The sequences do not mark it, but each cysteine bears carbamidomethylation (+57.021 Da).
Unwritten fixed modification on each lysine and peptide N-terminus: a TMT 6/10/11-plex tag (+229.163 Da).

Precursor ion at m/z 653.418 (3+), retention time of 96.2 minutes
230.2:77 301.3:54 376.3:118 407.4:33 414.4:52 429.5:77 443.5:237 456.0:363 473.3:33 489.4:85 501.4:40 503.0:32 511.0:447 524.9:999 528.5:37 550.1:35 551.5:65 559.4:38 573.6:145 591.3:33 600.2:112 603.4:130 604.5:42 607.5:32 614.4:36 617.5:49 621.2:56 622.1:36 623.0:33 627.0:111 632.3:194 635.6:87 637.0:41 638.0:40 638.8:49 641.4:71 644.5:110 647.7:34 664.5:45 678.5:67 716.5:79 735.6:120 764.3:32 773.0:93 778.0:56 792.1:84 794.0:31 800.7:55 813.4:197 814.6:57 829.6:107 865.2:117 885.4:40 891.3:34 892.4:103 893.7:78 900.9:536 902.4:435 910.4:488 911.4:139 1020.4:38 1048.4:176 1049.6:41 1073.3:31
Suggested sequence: AINKYPPINLK
Estimated confidence: very strong, 99%
Mods: only the fixed ones; Elemental formula: C84[13C]12H159N18[15N]3O21; Bonds covered: 9 of 10; From protein: Collagen alpha-6(VI) chain (COL6A6, A6NMZ7); Residues: 2169-2179; Taxon: Homo sapiens; Observed mass: 1957.232 Da
Fragment ions: [(301.3, "b1"), (376.3, "y1"), (407.4, "y5 2+"), (414.4, "b2"), (443.5, "b4 2+"), (456.0, "y6 2+"), (489.4, "y2"), (524.9, "b5 2+"), (573.6, "b6 2+"), (603.4, "y3"), (604.5, "y3 isotope"), (678.5, "b8 2+"), (716.5, "y4"), (735.6, "b9 2+"), (773.0, "y9 2+"), (792.1, "b10 2+"), (813.4, "y5"), (829.6, "y10 2+"), (885.4, "b4"), (910.4, "y6"), (911.4, "y6 isotope"), (1048.4, "b5"), (1049.6, "b5 isotope")]

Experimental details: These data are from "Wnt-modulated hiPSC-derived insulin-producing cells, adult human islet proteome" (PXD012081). Sample: Homo sapiens. Sample conditions: run type: fraction series; material: hiPSC-derived pancreatic endocrine cells and adult pancreatic islets (mixed in TMT pool); extract: basic pH reversed-phase peptide fraction. Digested with trypsin. Mass spectrometer: Orbitrap Fusion. Fragmentation method: CID. Fragments were measured at unit resolution, so match them within 0.5 m/z.